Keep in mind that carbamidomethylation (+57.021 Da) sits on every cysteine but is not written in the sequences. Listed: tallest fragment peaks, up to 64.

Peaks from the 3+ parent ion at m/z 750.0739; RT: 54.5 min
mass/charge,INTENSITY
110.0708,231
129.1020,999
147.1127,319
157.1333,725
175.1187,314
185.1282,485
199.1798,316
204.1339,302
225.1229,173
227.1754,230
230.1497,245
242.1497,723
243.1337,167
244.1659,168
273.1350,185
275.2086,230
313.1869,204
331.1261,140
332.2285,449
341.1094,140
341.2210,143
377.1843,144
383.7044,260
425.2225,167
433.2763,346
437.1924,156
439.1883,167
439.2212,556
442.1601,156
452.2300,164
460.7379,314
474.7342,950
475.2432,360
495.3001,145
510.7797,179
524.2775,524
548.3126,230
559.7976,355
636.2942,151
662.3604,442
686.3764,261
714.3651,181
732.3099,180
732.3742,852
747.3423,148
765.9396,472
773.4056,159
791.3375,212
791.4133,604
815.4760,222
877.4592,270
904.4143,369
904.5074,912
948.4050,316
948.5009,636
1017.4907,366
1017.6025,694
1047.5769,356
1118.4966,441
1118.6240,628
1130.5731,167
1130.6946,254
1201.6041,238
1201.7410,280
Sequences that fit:
#1 ALQQGHNQAVAILLENDTKGK (confident, 99%)
Modified residues: none
Calculated monoisotopic mass: 2247.1971 Da
Intensity explained: 30%
Protein's organism: Homo sapiens
Observed mass: 2247.200 Da
Peak identities: 129.1020 (y1-H2O); 474.7342 (b9++); 157.1333 (a2); 242.1497 (internal AVA); 439.2212 (b8++); 185.1282 (b2); 332.2285 (y3); 433.2763 (y4); 147.1127 (y1); 204.1339 (y2); 110.0708 (imm H); 313.1869 (b3); 437.1924 (internal QGHN); 331.1261 (internal NDT)

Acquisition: Sample species: Homo sapiens. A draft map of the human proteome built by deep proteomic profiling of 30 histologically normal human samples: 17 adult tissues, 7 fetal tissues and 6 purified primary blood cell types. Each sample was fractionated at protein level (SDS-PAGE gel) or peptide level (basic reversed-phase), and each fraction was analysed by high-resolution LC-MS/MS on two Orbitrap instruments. Fragmentation = HCD.